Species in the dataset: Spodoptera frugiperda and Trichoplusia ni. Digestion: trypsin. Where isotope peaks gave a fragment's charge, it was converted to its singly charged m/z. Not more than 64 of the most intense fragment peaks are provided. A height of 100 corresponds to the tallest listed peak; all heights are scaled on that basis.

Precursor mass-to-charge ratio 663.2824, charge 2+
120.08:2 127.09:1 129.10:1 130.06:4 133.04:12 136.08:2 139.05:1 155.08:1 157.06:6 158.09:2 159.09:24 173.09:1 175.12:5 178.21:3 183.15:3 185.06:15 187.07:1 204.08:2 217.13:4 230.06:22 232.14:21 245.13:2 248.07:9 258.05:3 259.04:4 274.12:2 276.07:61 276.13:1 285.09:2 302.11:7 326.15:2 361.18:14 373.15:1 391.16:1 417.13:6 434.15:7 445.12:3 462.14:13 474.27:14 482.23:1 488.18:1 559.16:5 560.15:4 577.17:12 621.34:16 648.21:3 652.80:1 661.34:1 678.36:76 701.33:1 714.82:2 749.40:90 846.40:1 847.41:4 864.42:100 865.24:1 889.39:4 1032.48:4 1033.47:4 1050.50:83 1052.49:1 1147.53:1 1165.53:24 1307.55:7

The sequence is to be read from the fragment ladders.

Charge 2+ and m/z 663.2824 put the neutral mass of the precursor at 1324.550 Da.

y series, C-terminal residue first, counted from water plus a proton (19.018):
y1 175.12: +156.10 = R
y2 232.14: +57.02 = G
y3 361.18: +129.04 = E
y4 474.27: +113.09 = L/I
y5 621.34: +147.07 = F
y6 678.36: +57.02 = G
y7 749.40: +71.04 = A
y8 864.42: +115.02 = D
y9 1050.50: +186.08 = W
y10 1165.53: +115.03 = D
The gap from the last y ion to the whole peptide (MH+) is 160.03, which corresponds to C(+57.02)

b-ion series, N-terminus onward, starting at 1.007 (a proton):
b2 276.07: +275.06 = possibly C(+57.02) + D (order not shown)
b3 462.14: +186.07 = W
b4 577.17: +115.03 = D
b5 648.21: +71.04 = A

The matched peptide reads C[Carbamidomethyl]DWDAGFIEGR and has a calculated mass of 1324.551 Da. Caveat: nothing in these steps tells L from I.

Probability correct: 99%
Assignments: immonium F = 120.08, a1 = 133.04, y1-17 = 158.09, immonium W = 159.09, y1 = 175.12, int. DA = 187.07, y2 = 232.14, a2 = 248.07, b2-18 = 258.05, int. DW-28 = 274.12, b2 = 276.07, int. AGF = 276.13, int. DW = 302.11, y3 = 361.18, int. DAGF = 391.16, a3 = 434.15, b3 = 462.14, y4 = 474.27, int. DWDA = 488.18, b4-18 = 559.16, b4 = 577.17, y5 = 621.34, b5 = 648.21, y6-17 = 661.34, y6 = 678.36, y7 = 749.40, y8-18 = 846.40, y8 = 864.42, y9-18 = 1032.48, y9-17 = 1033.47, y9 = 1050.50, y10-18 = 1147.53, y10 = 1165.53